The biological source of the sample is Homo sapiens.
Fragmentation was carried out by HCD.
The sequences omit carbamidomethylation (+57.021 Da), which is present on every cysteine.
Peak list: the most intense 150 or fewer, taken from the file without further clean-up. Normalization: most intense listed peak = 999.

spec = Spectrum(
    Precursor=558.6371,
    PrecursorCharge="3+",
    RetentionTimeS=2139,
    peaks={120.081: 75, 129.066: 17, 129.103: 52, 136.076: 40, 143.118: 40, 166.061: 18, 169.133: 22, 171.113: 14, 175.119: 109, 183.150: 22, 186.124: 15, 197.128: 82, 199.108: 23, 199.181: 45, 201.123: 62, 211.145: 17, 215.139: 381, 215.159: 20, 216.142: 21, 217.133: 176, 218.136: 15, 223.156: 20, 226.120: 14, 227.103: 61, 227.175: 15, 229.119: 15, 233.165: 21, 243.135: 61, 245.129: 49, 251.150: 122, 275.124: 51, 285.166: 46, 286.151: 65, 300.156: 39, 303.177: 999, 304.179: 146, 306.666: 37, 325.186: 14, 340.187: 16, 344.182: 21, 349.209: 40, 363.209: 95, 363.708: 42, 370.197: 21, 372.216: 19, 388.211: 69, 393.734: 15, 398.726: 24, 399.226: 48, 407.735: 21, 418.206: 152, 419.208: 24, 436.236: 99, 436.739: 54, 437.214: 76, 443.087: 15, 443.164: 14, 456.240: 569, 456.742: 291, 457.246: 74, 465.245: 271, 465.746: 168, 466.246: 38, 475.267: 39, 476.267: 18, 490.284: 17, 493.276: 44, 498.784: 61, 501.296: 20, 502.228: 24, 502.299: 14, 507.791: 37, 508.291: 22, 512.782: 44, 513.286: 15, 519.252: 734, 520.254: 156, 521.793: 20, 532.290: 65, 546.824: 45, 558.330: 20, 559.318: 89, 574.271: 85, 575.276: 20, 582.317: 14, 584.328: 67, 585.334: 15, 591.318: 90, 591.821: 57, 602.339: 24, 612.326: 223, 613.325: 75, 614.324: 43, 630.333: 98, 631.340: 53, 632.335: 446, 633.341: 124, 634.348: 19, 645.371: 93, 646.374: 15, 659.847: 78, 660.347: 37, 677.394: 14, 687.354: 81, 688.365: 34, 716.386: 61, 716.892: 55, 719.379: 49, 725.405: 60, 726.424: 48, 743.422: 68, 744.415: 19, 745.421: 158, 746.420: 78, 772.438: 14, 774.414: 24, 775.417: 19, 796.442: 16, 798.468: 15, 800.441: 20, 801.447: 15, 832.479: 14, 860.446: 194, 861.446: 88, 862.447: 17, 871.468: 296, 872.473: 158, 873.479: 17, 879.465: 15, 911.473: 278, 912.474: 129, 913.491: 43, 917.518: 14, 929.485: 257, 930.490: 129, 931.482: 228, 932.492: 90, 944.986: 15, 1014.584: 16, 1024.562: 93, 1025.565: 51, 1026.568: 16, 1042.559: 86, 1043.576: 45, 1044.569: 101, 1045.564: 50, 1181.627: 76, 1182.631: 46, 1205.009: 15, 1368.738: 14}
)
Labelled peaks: 175.119 = y1 +R; 303.177 = y2 +Q; 418.206 = y3 +D; 519.252 = y4 +T; 632.335 = y5 +L; 745.421 = y6 +L; 860.446 = y7 +D; 931.482 = y8 +A; 1044.569 = y9 +L; 1181.627 = y10 +H; 591.318 = y10(2+); 659.847 = y11(2+) +H; 716.386 = y12(2+) +I; 243.135 = b2 +EI; 493.276 = b4 +IH; 630.333 = b5 +H; 743.422 = b6 +L; 372.216 = b6(2+); 407.735 = b7(2+) +A; 929.485 = b8 +D; 465.245 = b8(2+); 1042.559 = b9 +L; 521.793 = b9(2+); 285.166 = y2-18; 286.151 = y2-17; 502.228 = y4-17; 582.317 = y10-18(2+); 475.267 = b4-18; 612.326 = b5-18; 306.666 = b5-18(2+); 725.405 = b6-18; 363.209 = b6-18(2+); 796.442 = b7-18; 398.726 = b7-18(2+); 911.473 = b8-18; 456.240 = b8-18(2+); 1024.562 = b9-18; 512.782 = b9-18(2+); 215.139 = a2; 602.339 = a5; 199.181 = internal II-28; 201.123 = internal DL-28; 223.156 = internal IH-28; 227.175 = internal II; 229.119 = internal DL; 251.150 = internal IH; 275.124 = internal HH; 300.156 = internal LAD; 388.211 = internal IHH; 437.214 = internal HLAD; 501.296 = internal IIHH; 216.142 = a2 13C; 304.179 = y2 13C; 363.708 = b6-18(2+) 13C; 419.208 = y3 13C; 456.742 = b8-18(2+) 13C; 457.246 = b8-18(2+) 13C2; 465.746 = b8(2+) 13C; 466.246 = b8(2+) 13C2; 476.267 = b4-18 13C; 502.299 = internal IIHH 13C; 513.286 = b9-18(2+) 13C; 520.254 = y4 13C; 591.821 = y10(2+) 13C; 613.325 = b5-18 13C; 614.324 = b5-18 13C2; 631.340 = b5 13C; 633.341 = y5 13C; 634.348 = y5 13C2; 660.347 = y11(2+) 13C; 716.892 = y12(2+) 13C; 746.420 = y6 13C; 861.446 = y7 13C; 862.447 = y7 13C2; 912.474 = b8-18 13C; 930.490 = b8 13C; 932.492 = y8 13C; 1025.565 = b9-18 13C; 1026.568 = b9-18 13C2; 1045.564 = y9 13C; 1182.631 = y10 13C
Proposed sequence: EIIHHLADLLTDQR
Reliability: very strong
Chemical formula: C73H120N22O23; Monoisotopic mass: 1672.8897 Da; Source protein: Delta-1-pyrroline-5-carboxylate synthase (ALDH18A1, P54886); Location: 387-400; Protein's organism: Homo sapiens